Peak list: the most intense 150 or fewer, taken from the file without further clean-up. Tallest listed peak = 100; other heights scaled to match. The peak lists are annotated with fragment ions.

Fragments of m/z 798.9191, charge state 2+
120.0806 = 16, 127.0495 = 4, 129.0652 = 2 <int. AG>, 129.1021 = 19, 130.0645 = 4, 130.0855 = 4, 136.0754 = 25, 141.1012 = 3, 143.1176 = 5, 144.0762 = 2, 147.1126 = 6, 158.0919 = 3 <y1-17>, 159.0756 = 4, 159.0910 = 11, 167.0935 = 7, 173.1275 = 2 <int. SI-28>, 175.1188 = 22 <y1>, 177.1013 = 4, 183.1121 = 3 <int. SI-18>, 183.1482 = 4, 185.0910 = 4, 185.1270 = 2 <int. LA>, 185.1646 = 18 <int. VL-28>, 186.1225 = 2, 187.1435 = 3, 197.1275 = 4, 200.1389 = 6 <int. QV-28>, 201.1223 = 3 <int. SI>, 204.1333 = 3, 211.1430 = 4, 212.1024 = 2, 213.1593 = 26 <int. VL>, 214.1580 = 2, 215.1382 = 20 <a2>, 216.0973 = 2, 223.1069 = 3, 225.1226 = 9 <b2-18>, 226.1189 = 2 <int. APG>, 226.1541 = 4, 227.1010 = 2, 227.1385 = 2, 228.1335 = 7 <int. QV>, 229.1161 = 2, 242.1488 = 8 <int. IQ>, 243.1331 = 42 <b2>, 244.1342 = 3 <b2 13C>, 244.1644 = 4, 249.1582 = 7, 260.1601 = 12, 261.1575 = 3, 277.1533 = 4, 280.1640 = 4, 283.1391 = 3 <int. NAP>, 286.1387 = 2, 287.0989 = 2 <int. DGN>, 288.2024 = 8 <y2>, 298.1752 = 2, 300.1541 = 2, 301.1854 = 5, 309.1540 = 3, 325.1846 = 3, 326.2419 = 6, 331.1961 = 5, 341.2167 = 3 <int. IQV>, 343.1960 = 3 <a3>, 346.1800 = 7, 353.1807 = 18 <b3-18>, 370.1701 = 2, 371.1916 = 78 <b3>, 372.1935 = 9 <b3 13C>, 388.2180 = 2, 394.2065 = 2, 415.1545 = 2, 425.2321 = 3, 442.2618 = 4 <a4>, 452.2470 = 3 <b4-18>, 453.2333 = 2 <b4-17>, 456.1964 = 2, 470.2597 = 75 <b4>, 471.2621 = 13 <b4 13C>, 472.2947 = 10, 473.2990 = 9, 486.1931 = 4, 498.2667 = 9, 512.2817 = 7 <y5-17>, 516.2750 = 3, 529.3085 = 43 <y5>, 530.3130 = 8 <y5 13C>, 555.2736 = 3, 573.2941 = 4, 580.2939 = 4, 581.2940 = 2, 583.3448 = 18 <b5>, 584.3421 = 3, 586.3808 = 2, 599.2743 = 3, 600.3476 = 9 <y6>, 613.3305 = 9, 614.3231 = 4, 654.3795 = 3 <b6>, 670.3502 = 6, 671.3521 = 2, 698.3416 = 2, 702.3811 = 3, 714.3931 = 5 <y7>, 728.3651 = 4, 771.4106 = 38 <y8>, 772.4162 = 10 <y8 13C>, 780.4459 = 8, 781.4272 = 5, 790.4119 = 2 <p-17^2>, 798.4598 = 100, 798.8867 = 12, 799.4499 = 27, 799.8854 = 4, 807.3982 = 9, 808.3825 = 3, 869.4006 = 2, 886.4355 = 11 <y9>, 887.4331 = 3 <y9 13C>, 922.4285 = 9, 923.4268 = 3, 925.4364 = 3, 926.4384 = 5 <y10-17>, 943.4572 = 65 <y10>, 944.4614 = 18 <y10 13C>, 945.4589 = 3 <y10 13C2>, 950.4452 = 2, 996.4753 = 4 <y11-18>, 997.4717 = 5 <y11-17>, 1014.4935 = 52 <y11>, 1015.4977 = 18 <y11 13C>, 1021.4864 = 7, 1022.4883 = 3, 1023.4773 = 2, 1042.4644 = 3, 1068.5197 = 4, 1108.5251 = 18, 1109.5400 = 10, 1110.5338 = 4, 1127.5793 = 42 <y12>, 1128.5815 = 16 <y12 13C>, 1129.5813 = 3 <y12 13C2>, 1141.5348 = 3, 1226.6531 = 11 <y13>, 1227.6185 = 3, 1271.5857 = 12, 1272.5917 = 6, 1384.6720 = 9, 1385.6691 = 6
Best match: (fo)-TIQVLAGDGNAPGSIR
Confidence: 0.85
PTMs: formylation on the N-terminus; Molecular formula: C67H113N21O24; Residues whose order the peaks leave open: T1-I2, P12-S14

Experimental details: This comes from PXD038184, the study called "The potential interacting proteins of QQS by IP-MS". Origin (species): Arabidopsis thaliana. The peptides result from digestion with trypsin. MS/MS on LTQ, fragmentation by HCD.